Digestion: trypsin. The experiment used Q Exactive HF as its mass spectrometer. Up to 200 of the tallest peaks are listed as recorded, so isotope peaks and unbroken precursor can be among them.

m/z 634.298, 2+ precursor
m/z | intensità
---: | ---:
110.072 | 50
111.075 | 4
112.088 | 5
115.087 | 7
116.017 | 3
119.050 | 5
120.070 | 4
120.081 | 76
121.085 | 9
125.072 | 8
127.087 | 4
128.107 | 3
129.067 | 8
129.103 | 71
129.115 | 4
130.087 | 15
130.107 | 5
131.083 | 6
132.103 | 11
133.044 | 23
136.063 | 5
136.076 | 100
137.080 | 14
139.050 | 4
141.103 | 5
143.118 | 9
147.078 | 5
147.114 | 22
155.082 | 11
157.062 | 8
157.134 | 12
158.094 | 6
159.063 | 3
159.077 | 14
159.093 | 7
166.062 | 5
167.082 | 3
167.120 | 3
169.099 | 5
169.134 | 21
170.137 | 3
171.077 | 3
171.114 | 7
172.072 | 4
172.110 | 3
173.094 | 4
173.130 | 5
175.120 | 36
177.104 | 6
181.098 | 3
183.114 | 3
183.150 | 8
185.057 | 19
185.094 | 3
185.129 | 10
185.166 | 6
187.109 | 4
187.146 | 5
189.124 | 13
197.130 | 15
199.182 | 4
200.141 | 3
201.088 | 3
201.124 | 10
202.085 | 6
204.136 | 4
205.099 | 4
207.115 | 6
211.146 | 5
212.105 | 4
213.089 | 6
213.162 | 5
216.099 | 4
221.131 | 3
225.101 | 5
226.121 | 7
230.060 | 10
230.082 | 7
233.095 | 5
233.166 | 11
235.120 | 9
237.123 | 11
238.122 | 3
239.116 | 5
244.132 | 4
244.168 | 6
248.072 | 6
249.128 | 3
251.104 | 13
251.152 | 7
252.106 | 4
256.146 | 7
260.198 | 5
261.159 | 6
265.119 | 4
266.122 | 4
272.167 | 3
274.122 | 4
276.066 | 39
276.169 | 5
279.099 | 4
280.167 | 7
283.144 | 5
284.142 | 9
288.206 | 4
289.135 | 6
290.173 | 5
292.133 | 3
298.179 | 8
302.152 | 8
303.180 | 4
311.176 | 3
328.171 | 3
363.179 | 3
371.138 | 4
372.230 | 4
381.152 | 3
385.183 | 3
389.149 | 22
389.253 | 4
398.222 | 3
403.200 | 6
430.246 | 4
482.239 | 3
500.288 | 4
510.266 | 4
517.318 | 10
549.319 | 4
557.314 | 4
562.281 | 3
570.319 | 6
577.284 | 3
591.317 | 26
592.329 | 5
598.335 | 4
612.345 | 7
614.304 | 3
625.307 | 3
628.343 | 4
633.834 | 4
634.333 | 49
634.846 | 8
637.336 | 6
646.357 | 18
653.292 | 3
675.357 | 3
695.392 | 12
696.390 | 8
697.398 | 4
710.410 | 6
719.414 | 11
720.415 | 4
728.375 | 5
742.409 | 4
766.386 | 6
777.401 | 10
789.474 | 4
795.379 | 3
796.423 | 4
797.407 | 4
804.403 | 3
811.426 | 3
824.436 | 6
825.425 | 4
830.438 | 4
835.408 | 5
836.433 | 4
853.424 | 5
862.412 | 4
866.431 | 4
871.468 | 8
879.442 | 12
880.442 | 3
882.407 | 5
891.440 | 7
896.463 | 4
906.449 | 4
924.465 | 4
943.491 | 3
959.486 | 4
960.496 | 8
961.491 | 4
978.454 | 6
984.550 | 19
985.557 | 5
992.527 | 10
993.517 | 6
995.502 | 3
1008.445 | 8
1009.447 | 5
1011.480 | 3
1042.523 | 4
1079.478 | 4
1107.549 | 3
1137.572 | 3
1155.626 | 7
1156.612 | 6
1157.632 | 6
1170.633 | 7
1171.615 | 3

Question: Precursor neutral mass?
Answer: Subtract 1.00728 from the m/z and multiply the result by 2: 1266.581 Da.

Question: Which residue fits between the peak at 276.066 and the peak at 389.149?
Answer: The spacing comes out at 113.083. That corresponds to leucine or isoleucine (L/I), residue mass 113.084.

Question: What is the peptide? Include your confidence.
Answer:
- C[Carbamidomethyl]DLC[Carbamidomethyl]KPGFTGL (prob. 99%)

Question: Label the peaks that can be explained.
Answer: immonium F at 120.081; immonium F isotope at 121.085; y1 at 132.103; a1 at 133.044; y2-H2O at 171.114; y2 at 189.124; a2 at 248.072; b2 at 276.066; y3 at 290.173; internal PGF at 302.152; b3-H2O at 371.138; b3 at 389.149; internal PGFT at 403.200; internal KPGF at 430.246; y6 at 591.317; y7 at 719.414; y7 isotope at 720.415; y8-NH3 at 862.412; y8 at 879.442; y8 isotope at 880.442; y9 at 992.527; b9 at 1079.478; y10 at 1107.549

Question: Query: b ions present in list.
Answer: b2, b3 and b9.

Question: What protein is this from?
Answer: Laminin subunit beta-3 (LAMB3, Q13751), residues 410 to 420.